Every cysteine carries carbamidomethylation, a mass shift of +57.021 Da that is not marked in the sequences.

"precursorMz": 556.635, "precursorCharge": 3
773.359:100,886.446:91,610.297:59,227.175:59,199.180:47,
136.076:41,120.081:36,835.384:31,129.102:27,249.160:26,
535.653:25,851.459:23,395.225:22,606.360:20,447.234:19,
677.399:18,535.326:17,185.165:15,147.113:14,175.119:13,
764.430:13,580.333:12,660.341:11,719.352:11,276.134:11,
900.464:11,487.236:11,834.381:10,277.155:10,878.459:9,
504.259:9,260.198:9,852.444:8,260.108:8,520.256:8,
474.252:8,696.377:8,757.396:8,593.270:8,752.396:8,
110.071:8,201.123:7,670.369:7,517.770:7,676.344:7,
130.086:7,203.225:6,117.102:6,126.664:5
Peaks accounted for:
- 147.113: y1 +K
- 260.198: y2 +L
- 535.326: y5 +GFA
- 606.360: y6 +A
- 677.399: y7 +A
- 764.430: y8 +S
- 851.459: y9 +S
- 670.369: b6
- 129.102: y1-H2O
- 130.086: y1-NH3
- 886.446: b8-H2O
- 752.396: b15-H2O^2+
- 276.134: internal AGF
- 110.071: Imm-H
- 120.081: Imm-F
- 136.076: Imm-Y
Hits:
1. KLAHGYFSSAAGFALK	0.99
Elemental formula: C79H118N20O20
Calculated mass: 1666.8831 Da
Matched intensity: 37%
Bonds covered: 8 of 15
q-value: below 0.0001
Protein: Rhoptry neck protein RON3 (RON3, S8EX30)

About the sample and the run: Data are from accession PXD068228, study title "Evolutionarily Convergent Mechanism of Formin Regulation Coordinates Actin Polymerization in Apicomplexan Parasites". The sample material stems from Toxoplasma gondii ME49. Experimental condition: strain: ME49; extract: in-gel tryptic digest. Protein digestion was performed with trypsin. The experiment used Orbitrap Eclipse as its mass spectrometer.